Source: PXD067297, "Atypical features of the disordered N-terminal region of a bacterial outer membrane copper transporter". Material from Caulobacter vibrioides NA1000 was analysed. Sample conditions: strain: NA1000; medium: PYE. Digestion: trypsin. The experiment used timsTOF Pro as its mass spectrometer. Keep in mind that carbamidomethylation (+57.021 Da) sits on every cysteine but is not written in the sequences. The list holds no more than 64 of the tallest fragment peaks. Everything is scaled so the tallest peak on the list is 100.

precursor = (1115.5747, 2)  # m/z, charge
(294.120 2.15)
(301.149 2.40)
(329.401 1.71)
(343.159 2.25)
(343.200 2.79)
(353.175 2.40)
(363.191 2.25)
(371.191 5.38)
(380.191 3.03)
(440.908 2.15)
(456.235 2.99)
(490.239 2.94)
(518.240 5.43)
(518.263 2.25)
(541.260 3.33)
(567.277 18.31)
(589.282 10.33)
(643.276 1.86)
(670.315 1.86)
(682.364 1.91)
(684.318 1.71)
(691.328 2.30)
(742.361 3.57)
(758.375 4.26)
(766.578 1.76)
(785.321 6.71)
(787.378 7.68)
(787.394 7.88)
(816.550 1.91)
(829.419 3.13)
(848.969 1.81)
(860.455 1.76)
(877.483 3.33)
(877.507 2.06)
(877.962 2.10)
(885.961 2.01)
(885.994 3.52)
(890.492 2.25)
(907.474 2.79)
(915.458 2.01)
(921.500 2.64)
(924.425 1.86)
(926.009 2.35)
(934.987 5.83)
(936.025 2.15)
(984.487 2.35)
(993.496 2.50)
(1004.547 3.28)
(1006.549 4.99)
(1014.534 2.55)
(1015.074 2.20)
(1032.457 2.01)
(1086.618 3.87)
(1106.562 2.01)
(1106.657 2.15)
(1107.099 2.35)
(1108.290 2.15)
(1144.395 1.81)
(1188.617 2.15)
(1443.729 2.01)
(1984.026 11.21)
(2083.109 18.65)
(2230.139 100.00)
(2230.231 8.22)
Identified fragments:
518.240 → y5
589.282 → y6
787.378 → y8
1014.534 → y19^2
567.277 → b5
860.455 → b8
1086.618 → b10
934.987 → b18^2
1984.026 → b19
2083.109 → b20
926.009 → b18-H2O^2
1106.562 → prec-H2O^2
2230.139 → prec
343.159 → internal AGVD
371.191 → internal GVDV
541.260 → internal PTAGVD
Peptide call: AMVHQPPVLILDEPTAGVDVE - firm
Elemental formula: C99H160N24O32S
Precursor error: -0.1 ppm
Share of listed intensity explained: 60%
Bond coverage: 10 of 20
Species: Caulobacter vibrioides
Peptide ends: one end was not made by the enzyme
Order not fixed by the main ion series: A1-M2, V3-Q5, P6-V8, L11-E13, P14-T15, G17-V18